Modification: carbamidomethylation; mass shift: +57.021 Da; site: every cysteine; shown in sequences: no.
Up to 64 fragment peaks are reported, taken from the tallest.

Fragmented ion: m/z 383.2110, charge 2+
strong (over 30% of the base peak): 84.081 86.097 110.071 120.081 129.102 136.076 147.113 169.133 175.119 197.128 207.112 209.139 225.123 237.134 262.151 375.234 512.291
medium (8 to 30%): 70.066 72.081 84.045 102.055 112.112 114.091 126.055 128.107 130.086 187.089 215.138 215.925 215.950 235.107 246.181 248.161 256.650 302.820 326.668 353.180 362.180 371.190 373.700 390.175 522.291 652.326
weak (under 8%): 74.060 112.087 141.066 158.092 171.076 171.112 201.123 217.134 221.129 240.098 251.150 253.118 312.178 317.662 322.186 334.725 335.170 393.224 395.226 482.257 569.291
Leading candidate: unidentified
Precursor neutral mass: 764.407 Da

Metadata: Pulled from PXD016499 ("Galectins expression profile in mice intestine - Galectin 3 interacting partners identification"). Sample origin: Mus musculus. Sample conditions: strain: C57BL/6; material: jejunum enterocytes. The protease used was trypsin. Fragmentation type: HCD.